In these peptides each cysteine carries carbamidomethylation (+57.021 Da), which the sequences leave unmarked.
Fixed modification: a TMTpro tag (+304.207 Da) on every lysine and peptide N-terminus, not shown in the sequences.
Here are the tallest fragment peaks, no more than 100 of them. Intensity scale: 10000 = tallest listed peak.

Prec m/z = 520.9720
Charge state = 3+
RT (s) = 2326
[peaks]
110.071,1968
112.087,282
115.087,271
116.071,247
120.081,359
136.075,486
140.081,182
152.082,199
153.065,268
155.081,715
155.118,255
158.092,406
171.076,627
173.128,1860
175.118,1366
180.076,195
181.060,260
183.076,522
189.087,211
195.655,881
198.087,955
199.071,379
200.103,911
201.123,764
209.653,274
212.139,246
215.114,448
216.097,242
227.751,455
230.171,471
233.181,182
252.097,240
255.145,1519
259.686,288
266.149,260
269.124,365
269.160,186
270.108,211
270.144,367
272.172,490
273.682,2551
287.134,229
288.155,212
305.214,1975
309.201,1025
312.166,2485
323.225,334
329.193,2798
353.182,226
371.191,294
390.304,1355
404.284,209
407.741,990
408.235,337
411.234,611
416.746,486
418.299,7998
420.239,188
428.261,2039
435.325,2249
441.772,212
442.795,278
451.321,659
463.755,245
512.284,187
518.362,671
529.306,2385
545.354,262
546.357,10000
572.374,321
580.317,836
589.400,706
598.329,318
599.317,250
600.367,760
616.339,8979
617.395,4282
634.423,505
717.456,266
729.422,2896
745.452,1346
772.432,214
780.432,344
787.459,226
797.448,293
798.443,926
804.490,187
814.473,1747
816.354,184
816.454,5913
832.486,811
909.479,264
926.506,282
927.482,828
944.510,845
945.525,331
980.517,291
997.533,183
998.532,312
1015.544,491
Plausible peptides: {"LQAQSLSTVGPR": 0.99}
Modified residues: only the fixed ones; Monoisotopic mass: 1559.8956 Da; Precursor mass error: -0.9 ppm; Protein match: U4/U6.U5 tri-snRNP-associated protein 1 (SART1, O43290); Position in protein: 374-385; Protein's organism: Homo sapiens
Ion assignments: y1 at 175.118, y2 at 272.172, y3 at 329.193, y4 at 428.261, y5 at 529.306, y6 at 616.339, y7 at 729.422, y8 at 816.454, y9 at 944.510, y10 at 1015.544, b1 at 418.299, b2 at 546.357, b3 at 617.395, b4 at 745.452, b5 at 832.486, y1-NH3 at 158.092, y2-NH3 at 255.145, y3-NH3 at 312.166, y4-NH3 at 411.234, y5-NH3 at 512.284, y6-H2O at 598.329, y6-NH3 at 599.317, y8-H2O at 798.443, y9-H2O at 926.506, y9-NH3 at 927.482, y9-H2O++ at 463.755, y10-H2O at 997.533, y10-NH3 at 998.532, b3-NH3 at 600.367, b5-H2O at 814.473, a1 at 390.304, a2 at 518.362, a3 at 589.400, a4 at 717.456, a5 at 804.490, GP internal at 155.081, ST-H2O internal at 171.076, SL-CO internal at 173.128, ST internal at 189.087, QS-H2O internal at 198.087, QA internal at 200.103, SL internal at 201.123, QS internal at 216.097, AQS-H2O internal at 269.124, SLS-H2O internal at 270.144, AQS internal at 287.134, SLS internal at 288.155, imm R-NH3 at 112.087, intact tag at 305.214

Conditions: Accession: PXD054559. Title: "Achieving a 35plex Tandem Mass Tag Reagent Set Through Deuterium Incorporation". Sample source (organism): Homo sapiens. Sample details: material: cells. The proteins were cleaved with trypsin. Ions fragmented via HCD.